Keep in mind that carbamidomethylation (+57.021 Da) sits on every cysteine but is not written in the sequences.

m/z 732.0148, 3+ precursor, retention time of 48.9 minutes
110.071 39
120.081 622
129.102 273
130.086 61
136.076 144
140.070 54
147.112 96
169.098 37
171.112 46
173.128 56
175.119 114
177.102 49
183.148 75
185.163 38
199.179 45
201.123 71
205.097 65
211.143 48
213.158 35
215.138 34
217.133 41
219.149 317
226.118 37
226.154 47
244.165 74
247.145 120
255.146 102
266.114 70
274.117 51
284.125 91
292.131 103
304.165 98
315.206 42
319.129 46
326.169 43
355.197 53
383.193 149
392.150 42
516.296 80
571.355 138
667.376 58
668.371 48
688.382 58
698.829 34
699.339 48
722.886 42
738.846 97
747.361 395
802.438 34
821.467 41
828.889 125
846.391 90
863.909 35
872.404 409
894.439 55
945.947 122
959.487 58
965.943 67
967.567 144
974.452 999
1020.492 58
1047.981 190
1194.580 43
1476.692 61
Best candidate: VFGFSYPWCRSYQPFPR [0.99]
Mods: only the fixed ones
Elemental formula: C106H140N26O24S
Calculated mass: 2193.0255 Da
Share of listed intensity explained: 63%
Bond coverage: 10 of 16
Precursor neutral mass: 2193.023 Da
Order not shown by the fragments: W8-R10, S11-Q13, P14-P16
Fragment matches: imm(F) 120.081 | imm(Y) 136.076 | y1 175.119 | internal-FG-CO 177.102 | internal-FG 205.097 | a2 219.149 | internal-QP 226.118 | b2 247.145 | y2-NH3 255.146 | internal-YQ 292.131 | b3 304.165 | y4 516.296 | y10²⁺ 698.829 | y11-NH3²⁺ 738.846 | y11²⁺ 747.361 | y12²⁺ 828.889 | y13-NH3²⁺ 863.909 | y13²⁺ 872.404 | y7 894.439 | y14²⁺ 945.947 | y15-NH3²⁺ 965.943 | y15²⁺ 974.452 | y16²⁺ 1047.981 | y11-NH3 1476.692

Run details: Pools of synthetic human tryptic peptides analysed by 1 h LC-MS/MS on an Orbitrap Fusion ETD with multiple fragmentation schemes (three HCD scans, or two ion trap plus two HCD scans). Recorded for this sample: run type: standard. Fragmentation by HCD. No biological sample was used; the peptides were synthesised.